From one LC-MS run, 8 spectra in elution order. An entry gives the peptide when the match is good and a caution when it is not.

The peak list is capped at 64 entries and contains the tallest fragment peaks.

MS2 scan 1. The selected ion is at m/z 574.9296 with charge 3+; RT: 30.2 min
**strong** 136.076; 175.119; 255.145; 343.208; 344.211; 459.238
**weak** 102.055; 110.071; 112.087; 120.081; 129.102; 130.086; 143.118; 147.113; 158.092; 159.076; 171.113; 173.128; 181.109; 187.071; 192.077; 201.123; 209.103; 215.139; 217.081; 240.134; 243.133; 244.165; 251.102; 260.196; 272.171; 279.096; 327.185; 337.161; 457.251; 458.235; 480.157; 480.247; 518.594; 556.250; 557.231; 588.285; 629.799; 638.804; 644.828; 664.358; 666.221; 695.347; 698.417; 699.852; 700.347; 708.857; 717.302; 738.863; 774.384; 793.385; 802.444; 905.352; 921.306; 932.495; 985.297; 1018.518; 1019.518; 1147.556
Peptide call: no reliable match

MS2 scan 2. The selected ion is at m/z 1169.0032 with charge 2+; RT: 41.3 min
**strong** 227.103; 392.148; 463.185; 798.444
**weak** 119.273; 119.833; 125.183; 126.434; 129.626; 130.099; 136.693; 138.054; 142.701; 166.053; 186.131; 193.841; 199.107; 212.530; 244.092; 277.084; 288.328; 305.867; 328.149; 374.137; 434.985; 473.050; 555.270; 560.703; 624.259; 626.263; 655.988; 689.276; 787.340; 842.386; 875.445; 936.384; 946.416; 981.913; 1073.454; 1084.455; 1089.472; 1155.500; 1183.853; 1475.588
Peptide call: unidentified

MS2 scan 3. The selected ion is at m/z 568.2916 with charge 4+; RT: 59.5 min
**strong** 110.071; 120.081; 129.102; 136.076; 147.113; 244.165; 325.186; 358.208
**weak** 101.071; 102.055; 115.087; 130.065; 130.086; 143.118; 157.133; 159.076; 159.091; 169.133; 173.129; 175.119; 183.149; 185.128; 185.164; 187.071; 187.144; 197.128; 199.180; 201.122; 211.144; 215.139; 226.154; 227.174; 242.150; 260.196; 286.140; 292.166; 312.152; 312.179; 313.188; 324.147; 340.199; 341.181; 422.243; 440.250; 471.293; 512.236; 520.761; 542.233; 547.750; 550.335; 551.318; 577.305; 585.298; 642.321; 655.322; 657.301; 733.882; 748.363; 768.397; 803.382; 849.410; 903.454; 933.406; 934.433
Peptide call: no confident match

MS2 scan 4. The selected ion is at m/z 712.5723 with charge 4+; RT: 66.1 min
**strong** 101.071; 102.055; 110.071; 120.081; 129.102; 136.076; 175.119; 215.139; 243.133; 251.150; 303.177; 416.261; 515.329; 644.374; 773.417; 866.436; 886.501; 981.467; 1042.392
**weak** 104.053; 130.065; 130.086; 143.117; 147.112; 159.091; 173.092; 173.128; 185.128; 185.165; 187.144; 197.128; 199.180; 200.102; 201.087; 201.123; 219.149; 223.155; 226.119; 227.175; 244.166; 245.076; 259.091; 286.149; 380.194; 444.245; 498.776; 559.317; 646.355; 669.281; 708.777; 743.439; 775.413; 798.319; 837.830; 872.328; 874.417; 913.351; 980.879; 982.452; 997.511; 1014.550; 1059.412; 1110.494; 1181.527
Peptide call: unassigned

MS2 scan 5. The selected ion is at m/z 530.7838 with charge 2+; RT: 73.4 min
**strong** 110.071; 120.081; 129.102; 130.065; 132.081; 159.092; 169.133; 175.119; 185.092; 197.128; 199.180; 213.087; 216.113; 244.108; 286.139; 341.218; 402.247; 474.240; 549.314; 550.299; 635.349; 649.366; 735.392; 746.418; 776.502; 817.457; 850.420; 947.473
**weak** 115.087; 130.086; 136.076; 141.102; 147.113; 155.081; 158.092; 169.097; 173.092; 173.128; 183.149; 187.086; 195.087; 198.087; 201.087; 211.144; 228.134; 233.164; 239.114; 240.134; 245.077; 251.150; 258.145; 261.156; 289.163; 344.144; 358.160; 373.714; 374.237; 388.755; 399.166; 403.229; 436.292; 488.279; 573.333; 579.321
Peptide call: GWAPVFLDR 95%
Assigned peaks:
m/z 120.081: imm F
m/z 158.092: y1-NH3
m/z 159.092: imm W
m/z 175.119: y1
m/z 216.113: a2
m/z 244.108: b2
m/z 373.714: y6²⁺
m/z 403.229: y3
m/z 550.299: y4
m/z 649.366: y5
m/z 746.418: y6
m/z 817.457: y7
Probably mixed in: IPDWFLNR/2 at m/z 530.78, with b2 211.144, y2 289.163, y3 402.247, y4 549.314, y5 735.392, y6 850.420, y7 947.473

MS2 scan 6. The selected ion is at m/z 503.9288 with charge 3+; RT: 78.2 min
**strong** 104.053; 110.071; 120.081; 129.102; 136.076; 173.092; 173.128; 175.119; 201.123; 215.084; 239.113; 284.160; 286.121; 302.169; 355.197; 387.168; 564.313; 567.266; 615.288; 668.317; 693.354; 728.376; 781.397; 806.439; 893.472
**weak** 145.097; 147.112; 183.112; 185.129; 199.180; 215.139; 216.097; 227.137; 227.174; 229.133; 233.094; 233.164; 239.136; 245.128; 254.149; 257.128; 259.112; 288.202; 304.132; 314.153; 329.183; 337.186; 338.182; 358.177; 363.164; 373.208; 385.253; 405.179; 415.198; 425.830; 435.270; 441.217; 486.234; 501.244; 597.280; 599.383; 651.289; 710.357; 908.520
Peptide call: no reliable match
Part of the spectrum fits: LSLEEFIR/2 at m/z 503.78, with y1 175.119, b2 201.123, y2 288.202, y3 435.270, y4 564.313, y5 693.354, y6 806.439, y7 893.472

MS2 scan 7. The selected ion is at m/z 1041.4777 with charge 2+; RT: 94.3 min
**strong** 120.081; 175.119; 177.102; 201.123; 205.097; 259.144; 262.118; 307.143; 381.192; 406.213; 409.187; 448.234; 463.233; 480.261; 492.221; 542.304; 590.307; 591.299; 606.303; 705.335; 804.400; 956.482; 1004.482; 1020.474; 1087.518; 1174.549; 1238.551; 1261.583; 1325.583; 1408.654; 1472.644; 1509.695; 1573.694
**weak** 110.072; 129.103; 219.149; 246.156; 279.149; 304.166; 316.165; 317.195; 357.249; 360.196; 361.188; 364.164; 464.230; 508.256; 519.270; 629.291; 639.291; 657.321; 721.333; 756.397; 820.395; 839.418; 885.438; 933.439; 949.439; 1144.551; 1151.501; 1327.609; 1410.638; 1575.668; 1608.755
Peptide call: no peptide assigned

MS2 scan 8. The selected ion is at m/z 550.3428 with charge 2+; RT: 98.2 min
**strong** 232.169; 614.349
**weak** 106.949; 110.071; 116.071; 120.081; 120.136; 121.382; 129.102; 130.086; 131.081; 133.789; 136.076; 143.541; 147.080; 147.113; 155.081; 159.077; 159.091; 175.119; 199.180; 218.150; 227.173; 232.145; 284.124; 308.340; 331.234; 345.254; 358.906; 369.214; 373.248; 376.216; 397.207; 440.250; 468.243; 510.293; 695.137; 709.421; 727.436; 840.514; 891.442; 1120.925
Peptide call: not identified

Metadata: Species: Homo sapiens. Androgen-sensitive VCaP prostate cancer cells were stimulated with the synthetic androgen R1881 and treated with the AR antagonist darolutamide, and profiled by label-free proteomics at two time points. The study compares protein responses with transcript responses to androgen stimulation and AR inhibition. VCaP cells lysed in 5% SDS, trypsin digestion (S-trap), high-pH reverse phase fractionation into 6 fractions, 2 h nanoLC-MS/MS on Q Exactive Plus, label-free quantification with MaxQuant. The sample: strain: VCaP; material: prostate cancer cell line. The digest was prepared with trypsin. Instrument: Q Exactive Plus, HCD.